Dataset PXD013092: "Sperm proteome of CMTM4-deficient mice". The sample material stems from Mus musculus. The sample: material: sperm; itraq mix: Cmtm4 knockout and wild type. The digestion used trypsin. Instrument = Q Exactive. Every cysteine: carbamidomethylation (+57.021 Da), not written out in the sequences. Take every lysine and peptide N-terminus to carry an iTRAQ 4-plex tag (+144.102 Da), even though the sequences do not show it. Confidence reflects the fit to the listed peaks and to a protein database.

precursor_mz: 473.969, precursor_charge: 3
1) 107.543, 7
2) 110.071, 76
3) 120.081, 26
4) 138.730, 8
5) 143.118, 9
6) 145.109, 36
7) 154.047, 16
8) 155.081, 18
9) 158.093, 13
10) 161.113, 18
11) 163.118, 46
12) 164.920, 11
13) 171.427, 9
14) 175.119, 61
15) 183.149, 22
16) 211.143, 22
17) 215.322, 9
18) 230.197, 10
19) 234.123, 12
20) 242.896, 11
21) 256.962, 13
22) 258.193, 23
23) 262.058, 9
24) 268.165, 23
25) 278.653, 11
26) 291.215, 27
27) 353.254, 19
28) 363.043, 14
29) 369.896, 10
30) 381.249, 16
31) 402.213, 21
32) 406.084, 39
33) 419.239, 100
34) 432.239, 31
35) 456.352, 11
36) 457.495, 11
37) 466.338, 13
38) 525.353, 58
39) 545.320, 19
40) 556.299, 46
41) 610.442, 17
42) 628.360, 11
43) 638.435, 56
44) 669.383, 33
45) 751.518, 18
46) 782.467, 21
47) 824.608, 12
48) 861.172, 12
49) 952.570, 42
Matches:
1. LPLGLLLHPFR	99%
Mods: only the fixed ones; Chemical formula: C67[13C]3H114N17[15N]O13; Share of listed intensity explained: 64%; Cleavages seen: 8 of 10; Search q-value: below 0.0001; Source protein: SEC24 homolog B, COPII coat complex component (Sec24b, Q80ZX0); Precursor neutral mass: 1418.885 Da; Order not fixed by the main ion series: P2-L3, P9-F10
Matched peaks:
- 110.07: immonium H
- 120.08: immonium F
- 145.11: whole tag
- 158.09: y1-NH3
- 175.12: y1
- 183.15: PL-CO internal
- 211.14: PL internal
- 230.20: a1
- 258.19: b1
- 268.17: PLG internal
- 278.65: y4++
- 381.25: PLGL internal
- 402.21: y3-NH3
- 419.24: y3
- 525.35: b4
- 556.30: y4
- 610.44: a5
- 638.44: b5
- 669.38: y5
- 751.52: b6
- 782.47: y6
- 952.57: y8